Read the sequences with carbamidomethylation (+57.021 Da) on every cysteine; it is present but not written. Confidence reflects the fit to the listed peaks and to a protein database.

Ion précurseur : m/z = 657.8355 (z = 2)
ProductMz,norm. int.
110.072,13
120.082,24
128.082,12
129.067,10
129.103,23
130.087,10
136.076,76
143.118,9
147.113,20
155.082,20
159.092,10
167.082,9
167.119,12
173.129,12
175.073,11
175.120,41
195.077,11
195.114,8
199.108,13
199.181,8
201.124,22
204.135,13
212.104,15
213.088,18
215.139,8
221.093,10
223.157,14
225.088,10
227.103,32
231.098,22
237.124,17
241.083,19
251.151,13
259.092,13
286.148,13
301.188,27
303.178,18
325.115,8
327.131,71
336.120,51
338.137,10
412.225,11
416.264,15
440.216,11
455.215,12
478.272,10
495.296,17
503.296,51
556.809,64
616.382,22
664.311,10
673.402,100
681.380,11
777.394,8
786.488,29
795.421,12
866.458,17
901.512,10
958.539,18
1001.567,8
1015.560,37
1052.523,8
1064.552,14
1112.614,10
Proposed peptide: DSPGGDIGLSLQR 99%
Modifications: none; Formula: C54H91N17O21; Calculated monoisotopic mass: 1313.6575 Da; Matched intensity: 41%; Bond coverage: 11 of 12; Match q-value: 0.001; From protein: Interferon regulatory factor 1 (IRF1, P10914); Residues: 281-293; Organism: Homo sapiens; Measured neutral mass: 1313.656 Da; Termini: one end was not made by the enzyme; Order not shown by the fragments: D1-S2
Peak assignments: 175.120 [y(1)], 303.178 [y(2)], 416.264 [y(3)], 503.296 [y(4)], 616.382 [y(5)], 673.402 [y(6)], 786.488 [y(7)], 901.512 [y(8)], 958.539 [y(9)], 1015.560 [y(10)], 1112.614 [y(11)], 556.809 [y(11)++], 175.073 [a(2)], 212.104 [PGG internal], 327.131 [PGGD internal], 440.216 [PGGDI internal]

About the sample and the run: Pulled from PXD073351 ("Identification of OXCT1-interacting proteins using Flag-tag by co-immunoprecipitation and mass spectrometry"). In terms of species, the sample is from Homo sapiens. Experimental condition: strain: Huh7; material: cells; extract: Flag immunoprecipitate, in-gel trypsin digest. Protein cleavage by trypsin. Fragmentation by HCD; spectra measured on Q Exactive HF-X.